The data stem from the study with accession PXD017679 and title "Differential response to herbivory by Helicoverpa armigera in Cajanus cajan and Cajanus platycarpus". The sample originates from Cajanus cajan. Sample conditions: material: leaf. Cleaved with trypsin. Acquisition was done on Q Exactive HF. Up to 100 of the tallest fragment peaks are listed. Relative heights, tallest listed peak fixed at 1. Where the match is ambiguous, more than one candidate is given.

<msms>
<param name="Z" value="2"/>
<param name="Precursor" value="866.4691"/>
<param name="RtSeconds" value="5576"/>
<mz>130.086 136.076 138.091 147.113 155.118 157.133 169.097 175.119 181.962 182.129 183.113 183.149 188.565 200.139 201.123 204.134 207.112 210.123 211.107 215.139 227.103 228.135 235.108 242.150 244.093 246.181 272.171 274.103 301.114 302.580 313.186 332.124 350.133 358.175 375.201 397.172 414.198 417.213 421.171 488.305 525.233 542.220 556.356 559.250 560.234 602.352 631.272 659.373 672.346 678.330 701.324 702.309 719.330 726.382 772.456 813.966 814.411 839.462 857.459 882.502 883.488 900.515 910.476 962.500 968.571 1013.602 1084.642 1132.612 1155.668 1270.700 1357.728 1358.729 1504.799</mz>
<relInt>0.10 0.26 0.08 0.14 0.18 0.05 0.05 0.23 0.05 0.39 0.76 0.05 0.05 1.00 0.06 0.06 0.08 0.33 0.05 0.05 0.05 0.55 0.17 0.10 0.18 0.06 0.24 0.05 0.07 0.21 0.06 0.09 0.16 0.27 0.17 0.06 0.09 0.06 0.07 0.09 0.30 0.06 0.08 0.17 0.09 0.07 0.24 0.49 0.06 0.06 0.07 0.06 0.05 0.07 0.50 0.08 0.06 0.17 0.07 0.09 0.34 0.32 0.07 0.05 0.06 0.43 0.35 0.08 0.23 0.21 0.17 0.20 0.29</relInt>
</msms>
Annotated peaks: 147.113 = y1 +K; 246.181 = y2 +V; 488.305 = y4 +EL; 602.352 = y5 +N; 659.373 = y6 +G; 772.456 = y7 +L; 900.515 = y8 +Q; 1013.602 = y9 +I; 1084.642 = y10 +A; 1155.668 = y11 +A; 1270.700 = y12 +D; 1357.728 = y13 +S; 1504.799 = y14 +F; 228.135 = b2 +QV; 375.201 = b3 +F; 719.330 = b7; 130.086 = y1-NH3; 882.502 = y8-H2O; 883.488 = y8-NH3; 210.123 = b2-H2O; 211.107 = b2-NH3; 358.175 = b3-NH3; 559.250 = b5-H2O; 560.234 = b5-NH3; 631.272 = b6-NH3; 701.324 = b7-H2O; 702.309 = b7-NH3; 814.411 = b8-H2O; 200.139 = a2; 857.459 = prec-H2O++; 207.112 = internal-FS-CO; 235.108 = internal-FS; 242.150 = internal-IQ; 244.093 = internal-NE; 274.103 = internal-SDA; 301.114 = internal-GNE; 313.186 = internal-AIQ; 332.124 = internal-FSD-H2O; 350.133 = internal-FSD; 414.198 = internal-LGNE; 421.171 = internal-FSDA; 1358.729 = y13 M+1
Assignment: QVFSDAAIQLGNELVK [0.99]
Formula: C77H126N20O25; Precursor error: +1.9 ppm; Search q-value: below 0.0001; Protein's organism: Cajanus cajan; Observed mass: 1730.924 Da